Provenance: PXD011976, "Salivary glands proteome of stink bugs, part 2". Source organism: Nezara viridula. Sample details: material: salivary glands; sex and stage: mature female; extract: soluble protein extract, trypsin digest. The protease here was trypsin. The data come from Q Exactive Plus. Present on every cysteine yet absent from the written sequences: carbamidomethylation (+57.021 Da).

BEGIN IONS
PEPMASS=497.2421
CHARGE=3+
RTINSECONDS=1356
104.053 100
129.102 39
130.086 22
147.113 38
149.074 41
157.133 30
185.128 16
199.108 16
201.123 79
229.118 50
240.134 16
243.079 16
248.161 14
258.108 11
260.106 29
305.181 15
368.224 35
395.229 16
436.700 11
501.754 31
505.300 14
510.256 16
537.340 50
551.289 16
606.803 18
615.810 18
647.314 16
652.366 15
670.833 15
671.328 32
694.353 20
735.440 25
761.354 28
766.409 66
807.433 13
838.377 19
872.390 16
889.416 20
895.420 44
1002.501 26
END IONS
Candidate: MQEVLQNHDFTK (99%)
Modified residues: none
Formula: C64H100N18O21S
Mass error: +0.9 ppm
Explained intensity: 49%
Backbone bonds with an ion: 10 of 11
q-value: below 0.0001
Protein match: Uncharacterized protein (NEZAVI_LOCUS10936, A0A9P0HHA2)
Position in protein: 357-368
Taxon: Nezara viridula
Annotated peaks: [(104.05, "imm(M)"), (129.10, "y1-18"), (130.09, "y1-17"), (147.11, "y1"), (243.08, "b2-17"), (248.16, "y2"), (258.11, "int. QE"), (260.11, "b2"), (395.23, "y3"), (436.70, "y7-17^2"), (501.75, "y8^2"), (510.26, "y4"), (551.29, "y9^2"), (606.80, "y10-18^2"), (615.81, "y10^2"), (647.31, "y5"), (670.83, "y11-18^2"), (671.33, "y11-17^2"), (761.35, "y6"), (872.39, "y7-17"), (889.42, "y7"), (1002.50, "y8")]
Likely interfering peptide: VENFSISAK, charge 2, m/z 497.76; its peaks: b2 229.12, y3 305.18, y5 505.30, y6 652.37, y7 766.41